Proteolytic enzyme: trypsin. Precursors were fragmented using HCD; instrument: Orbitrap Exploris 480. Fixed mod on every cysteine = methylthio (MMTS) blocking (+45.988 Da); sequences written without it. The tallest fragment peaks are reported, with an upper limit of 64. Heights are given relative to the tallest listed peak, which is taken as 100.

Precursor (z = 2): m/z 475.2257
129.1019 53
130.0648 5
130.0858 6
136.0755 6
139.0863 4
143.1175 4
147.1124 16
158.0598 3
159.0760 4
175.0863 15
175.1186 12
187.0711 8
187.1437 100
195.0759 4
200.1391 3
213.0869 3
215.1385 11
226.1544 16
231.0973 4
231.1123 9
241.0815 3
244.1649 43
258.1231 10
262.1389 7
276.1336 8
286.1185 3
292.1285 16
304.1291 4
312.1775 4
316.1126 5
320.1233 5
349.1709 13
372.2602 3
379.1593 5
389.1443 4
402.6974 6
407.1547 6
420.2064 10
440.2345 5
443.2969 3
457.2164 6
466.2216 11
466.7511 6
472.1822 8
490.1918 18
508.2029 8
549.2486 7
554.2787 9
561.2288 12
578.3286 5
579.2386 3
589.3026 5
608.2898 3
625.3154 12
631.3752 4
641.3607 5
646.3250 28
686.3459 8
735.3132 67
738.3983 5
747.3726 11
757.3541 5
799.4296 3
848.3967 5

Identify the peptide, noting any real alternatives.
{"TLGEEASDK": "99%"}

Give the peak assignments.
ion	m/z
y1-H2O	129.1019
y1-NH3	130.0858
y1	147.1124
internal AS	159.0760
internal GE	187.0711
a2	187.1437
b2	215.1385
a3	244.1649
y2	262.1389
internal GEE	316.1126
y3	349.1709
y4	420.2064
prec-H2O 2+	466.2216
y5	549.2486
y7	735.3132
y8	848.3967

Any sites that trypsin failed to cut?
Count: 0.